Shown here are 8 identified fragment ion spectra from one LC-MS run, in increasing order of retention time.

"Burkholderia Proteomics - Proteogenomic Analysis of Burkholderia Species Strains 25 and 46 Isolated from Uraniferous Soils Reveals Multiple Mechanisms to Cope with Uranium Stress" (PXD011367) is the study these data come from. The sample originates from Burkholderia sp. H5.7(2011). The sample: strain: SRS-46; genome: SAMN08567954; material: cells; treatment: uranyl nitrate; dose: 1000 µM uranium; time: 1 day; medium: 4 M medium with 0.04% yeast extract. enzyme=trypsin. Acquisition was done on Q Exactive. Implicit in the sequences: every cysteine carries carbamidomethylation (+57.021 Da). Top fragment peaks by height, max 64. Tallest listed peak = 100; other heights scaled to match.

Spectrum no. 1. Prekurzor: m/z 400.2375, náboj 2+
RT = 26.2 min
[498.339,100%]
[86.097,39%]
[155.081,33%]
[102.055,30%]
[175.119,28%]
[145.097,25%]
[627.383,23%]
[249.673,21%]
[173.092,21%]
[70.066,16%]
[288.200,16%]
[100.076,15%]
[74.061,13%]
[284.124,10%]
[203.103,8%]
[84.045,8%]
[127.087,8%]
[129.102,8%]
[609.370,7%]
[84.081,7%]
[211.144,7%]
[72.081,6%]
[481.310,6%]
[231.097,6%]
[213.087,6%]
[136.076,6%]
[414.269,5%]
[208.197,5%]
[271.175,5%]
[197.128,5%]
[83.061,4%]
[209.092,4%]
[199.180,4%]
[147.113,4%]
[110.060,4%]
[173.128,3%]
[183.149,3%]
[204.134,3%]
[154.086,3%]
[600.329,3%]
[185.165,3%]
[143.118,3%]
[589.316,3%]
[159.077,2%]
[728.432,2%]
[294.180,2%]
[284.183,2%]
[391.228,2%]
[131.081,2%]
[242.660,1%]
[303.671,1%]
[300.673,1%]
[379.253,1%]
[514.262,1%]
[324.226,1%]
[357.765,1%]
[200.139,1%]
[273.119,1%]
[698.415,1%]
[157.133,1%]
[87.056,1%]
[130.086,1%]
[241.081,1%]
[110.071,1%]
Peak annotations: 175.119 is y1 +R; 288.200 is y2 +I; 498.339 is y4 +PL; 249.673 is y4(2+); 627.383 is y5 +E; 728.432 is y6 +T; 173.092 is b2 +AT; 271.175 is y2-NH3; 481.310 is y4-NH3; 609.370 is y5-H2O; 155.081 is b2-H2O; 284.124 is b3-H2O; 145.097 is a2; 391.228 is p-H2O(2+); 183.149 is internal PL-CO; 203.103 is internal TE-CO; 211.144 is internal PL; 213.087 is internal TE-H2O; 231.097 is internal TE; 324.226 is internal PLI; 70.066 is immonium P; 74.061 is immonium T; 84.045 is immonium E-H2O; 86.097 is immonium L/I; 102.055 is immonium E
Ranked matches:
* ATEPLIR, high
Monoisotopic mass: 798.4600 Da

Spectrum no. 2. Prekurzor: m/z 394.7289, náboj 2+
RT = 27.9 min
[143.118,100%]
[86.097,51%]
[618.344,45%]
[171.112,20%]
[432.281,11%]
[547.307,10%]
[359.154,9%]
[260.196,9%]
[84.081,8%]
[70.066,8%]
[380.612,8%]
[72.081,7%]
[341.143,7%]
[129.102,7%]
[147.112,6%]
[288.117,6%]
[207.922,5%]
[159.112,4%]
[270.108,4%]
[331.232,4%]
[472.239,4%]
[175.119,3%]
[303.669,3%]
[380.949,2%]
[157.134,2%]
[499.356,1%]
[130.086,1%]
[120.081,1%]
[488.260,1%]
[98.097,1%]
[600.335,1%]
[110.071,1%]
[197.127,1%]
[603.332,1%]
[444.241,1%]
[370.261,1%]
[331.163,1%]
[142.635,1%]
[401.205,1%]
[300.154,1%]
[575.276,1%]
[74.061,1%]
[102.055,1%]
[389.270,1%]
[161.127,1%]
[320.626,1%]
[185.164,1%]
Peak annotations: 147.112 is y1 +K; 260.196 is y2 +L; 331.232 is y3 +A; 432.281 is y4 +T; 547.307 is y5 +D; 618.344 is y6 +A; 171.112 is b2 +GL; 129.102 is y1-H2O; 130.086 is y1-NH3; 600.335 is y6-H2O; 143.118 is a2; 270.108 is internal ADT-H2O; 288.117 is internal ADT; 300.154 is internal LAD; 359.154 is internal ADTA; 401.205 is internal LADT; 74.061 is immonium T; 84.081 is immonium K-NH3; 86.097 is immonium L/I
Ranked matches:
* GLADTALK, very high
Monoisotopic mass: 787.4440 Da

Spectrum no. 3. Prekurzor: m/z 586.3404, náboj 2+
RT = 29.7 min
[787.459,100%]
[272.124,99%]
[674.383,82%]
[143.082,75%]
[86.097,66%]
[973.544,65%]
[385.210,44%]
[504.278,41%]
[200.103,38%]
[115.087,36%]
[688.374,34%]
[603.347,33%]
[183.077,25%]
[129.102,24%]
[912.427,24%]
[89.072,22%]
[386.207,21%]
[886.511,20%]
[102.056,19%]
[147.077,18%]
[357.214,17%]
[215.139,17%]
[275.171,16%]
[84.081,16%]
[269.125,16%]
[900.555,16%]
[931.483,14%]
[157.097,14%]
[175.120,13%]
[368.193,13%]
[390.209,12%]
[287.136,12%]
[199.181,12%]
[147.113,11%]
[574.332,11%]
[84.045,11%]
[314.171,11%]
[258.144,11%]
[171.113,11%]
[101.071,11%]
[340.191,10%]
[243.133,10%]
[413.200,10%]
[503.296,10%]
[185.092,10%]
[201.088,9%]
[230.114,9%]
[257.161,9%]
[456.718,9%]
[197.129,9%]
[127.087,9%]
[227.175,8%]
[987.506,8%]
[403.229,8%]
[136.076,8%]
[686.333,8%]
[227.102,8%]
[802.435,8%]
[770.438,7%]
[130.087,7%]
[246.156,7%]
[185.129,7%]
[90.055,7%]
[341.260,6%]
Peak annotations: 147.113 is y1 +K; 275.171 is y2 +Q; 403.229 is y3 +Q; 504.278 is y4 +T; 603.347 is y5 +V; 674.383 is y6 +A; 900.555 is y8 +II; 143.082 is b2 +AA; 272.124 is b3 +E; 385.210 is b4 +I; 129.102 is y1-H2O; 130.087 is y1-NH3; 257.161 is y2-H2O; 258.144 is y2-NH3; 386.207 is y3-NH3; 770.438 is y7-NH3; 115.087 is a2; 357.214 is a4; 171.113 is internal AV; 183.077 is internal AE-H2O; 185.129 is internal IA; 199.181 is internal II-CO; 201.088 is internal AE; 215.139 is internal EI-CO; 227.175 is internal II; 230.114 is internal TQ; 243.133 is internal EI; 314.171 is internal AEI; 84.045 is immonium E-H2O; 84.081 is immonium K-NH3; 86.097 is immonium L/I; 101.071 is immonium Q; 102.056 is immonium E
Ranked matches:
* AAEIIAVTQQK, very high
Monoisotopic mass: 1170.6608 Da

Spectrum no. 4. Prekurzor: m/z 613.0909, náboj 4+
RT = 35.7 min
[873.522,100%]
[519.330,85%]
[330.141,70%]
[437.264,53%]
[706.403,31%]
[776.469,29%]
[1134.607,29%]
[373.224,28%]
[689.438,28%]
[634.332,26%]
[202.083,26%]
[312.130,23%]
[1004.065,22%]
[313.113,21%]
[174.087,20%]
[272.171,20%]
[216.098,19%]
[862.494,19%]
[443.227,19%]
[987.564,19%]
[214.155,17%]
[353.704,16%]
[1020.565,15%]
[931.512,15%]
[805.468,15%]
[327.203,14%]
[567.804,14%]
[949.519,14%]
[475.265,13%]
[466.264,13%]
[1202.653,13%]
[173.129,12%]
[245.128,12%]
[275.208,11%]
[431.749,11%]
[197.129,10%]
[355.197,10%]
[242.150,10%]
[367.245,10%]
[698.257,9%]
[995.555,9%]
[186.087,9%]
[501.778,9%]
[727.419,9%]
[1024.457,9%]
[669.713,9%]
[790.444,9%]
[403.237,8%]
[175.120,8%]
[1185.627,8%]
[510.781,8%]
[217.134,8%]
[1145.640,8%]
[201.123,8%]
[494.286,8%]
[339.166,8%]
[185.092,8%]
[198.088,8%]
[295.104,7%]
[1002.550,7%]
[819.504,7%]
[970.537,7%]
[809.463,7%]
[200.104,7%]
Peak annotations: 275.208 is y2 +KK; 519.330 is y4 +PF; 689.438 is y6 +GI; 776.469 is y7 +S; 873.522 is y8 +P; 437.264 is y8(2+); 987.564 is y9 +N; 494.286 is y9(2+); 1145.640 is y11 +SA; 1202.653 is y12 +G; 1004.065 is y20(2+); 669.713 is y20(3+); 202.083 is b2 +NS; 330.141 is b3 +Q; 443.227 is b4 +L; 809.463 is b7 +PLR; 970.537 is y9-NH3; 1185.627 is y12-NH3; 995.555 is y20-NH3(2+); 312.130 is b3-H2O; 313.113 is b3-NH3; 174.087 is a2; 185.092 is internal PS; 186.087 is internal AN; 198.088 is internal SQ-H2O; 214.155 is internal QL-CO; 216.098 is internal SQ; 217.134 is internal PF-CO; 242.150 is internal QL; 245.128 is internal PF; 355.197 is internal PSGI; 367.245 is internal PLR; 373.224 is internal PFK
Ranked matches:
* NSQLPLRPGANVGSANPSGIPFKK, very high
Monoisotopic mass: 2448.3237 Da

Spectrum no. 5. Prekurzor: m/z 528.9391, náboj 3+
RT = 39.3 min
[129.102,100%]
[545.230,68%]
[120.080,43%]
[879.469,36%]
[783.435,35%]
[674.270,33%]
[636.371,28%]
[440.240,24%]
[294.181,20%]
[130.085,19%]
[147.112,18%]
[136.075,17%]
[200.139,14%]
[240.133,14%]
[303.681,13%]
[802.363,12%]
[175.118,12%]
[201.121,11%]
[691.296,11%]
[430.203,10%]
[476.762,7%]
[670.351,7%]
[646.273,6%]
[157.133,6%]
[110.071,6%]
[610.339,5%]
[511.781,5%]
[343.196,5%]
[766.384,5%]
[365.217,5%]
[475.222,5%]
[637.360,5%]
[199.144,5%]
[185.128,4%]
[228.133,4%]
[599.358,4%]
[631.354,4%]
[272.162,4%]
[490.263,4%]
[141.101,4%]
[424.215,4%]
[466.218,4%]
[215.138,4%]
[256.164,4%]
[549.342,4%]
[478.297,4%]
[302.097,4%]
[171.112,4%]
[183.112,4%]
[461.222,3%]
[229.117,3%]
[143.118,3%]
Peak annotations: 147.112 is y1 +K; 294.181 is y2 +F; 365.217 is y3 +A; 183.112 is y3(2+); 478.297 is y4 +L; 549.342 is y5 +A; 636.371 is y6 +S; 783.435 is y7 +F; 424.215 is y11(3+); 430.203 is b4; 545.230 is b5 +D; 674.270 is b6 +E; 802.363 is b7 +K; 475.222 is b8(2+) +F; 129.102 is y1-H2O; 130.085 is y1-NH3; 511.781 is y9-H2O(2+); 466.218 is b8-H2O(2+); 646.273 is a6; 157.133 is internal AL-CO; 185.128 is internal AL; 256.164 is internal ALA; 272.162 is internal SAL; 343.196 is internal SALA; 120.080 is immonium F
Ranked matches:
* RASDDEKFSALAFK, very high
Monoisotopic mass: 1583.7944 Da
Protein match: Elongation factor G (fusA, A0A2S8I1P6)

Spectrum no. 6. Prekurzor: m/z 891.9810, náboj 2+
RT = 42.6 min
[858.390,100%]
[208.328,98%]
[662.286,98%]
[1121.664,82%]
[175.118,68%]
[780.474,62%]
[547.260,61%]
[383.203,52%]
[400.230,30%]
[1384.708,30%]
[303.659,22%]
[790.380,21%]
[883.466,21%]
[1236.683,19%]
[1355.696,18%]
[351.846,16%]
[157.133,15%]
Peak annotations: 175.118 is y1 +R; 400.230 is y3 +PQ; 780.474 is y7; 1121.664 is y10 +EIV; 1236.683 is y11 +D; 547.260 is b5; 662.286 is b6 +D; 383.203 is y3-NH3; 883.466 is p-NH3(2+)
Ranked matches:
* AGRFDDEIVPVAIPQR, high
Monoisotopic mass: 1781.9424 Da
Protein match: Acetyl-CoA C-acetyltransferase (DF015_34245, A0AB74D1V7)

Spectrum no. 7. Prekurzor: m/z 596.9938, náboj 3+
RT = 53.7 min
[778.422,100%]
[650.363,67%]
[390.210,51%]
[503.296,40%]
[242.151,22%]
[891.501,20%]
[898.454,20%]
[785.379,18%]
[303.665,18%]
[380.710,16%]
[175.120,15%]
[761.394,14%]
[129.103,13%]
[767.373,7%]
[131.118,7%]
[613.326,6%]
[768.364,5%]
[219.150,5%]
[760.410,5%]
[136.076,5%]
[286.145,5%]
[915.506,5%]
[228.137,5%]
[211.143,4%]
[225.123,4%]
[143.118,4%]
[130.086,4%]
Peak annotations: 175.120 is y1 +R; 390.210 is y3 +SQ; 503.296 is y4 +L; 650.363 is y5 +F; 778.422 is y6 +Q; 891.501 is y7 +I; 242.151 is b2 +IQ; 613.326 is b6; 785.379 is b8 +DG; 898.454 is b9 +L; 760.410 is y6-H2O; 761.394 is y6-NH3; 380.710 is y6-H2O(2+); 225.123 is b2-NH3; 767.373 is b8-H2O; 768.364 is b8-NH3
Ranked matches:
* IQQSGVDGLIQFLSQR, very high
Monoisotopic mass: 1787.9530 Da

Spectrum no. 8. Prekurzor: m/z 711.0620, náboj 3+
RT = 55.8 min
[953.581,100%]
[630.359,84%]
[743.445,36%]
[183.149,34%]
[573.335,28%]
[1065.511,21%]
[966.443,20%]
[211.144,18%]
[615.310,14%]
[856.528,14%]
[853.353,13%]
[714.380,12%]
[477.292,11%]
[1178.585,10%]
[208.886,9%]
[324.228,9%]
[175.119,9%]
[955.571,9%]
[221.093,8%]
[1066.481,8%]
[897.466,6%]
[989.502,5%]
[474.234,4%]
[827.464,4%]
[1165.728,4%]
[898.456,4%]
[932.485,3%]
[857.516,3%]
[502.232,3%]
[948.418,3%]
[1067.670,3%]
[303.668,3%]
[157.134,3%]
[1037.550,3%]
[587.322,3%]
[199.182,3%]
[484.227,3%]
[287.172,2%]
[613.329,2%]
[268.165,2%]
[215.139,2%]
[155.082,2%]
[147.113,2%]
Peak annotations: 175.119 is y1 +R; 573.335 is y5; 287.172 is y5(2+); 630.359 is y6 +G; 743.445 is y7 +L; 856.528 is y8 +L; 953.581 is y9 +P; 477.292 is y9(2+); 1165.728 is y11 +VL; 221.093 is b2 +YG; 853.353 is b8; 966.443 is b9 +L; 1065.511 is b10 +V; 1178.585 is b11 +L; 613.329 is y6-NH3; 155.082 is internal GP; 183.149 is internal LP-CO; 211.144 is internal LP; 215.139 is internal TL; 268.165 is internal LGP; 324.228 is internal LPL; 502.232 is internal PSGPY
Ranked matches:
* YGMPSGPYLVLPLLGPSTLR, very high
Monoisotopic mass: 2130.1547 Da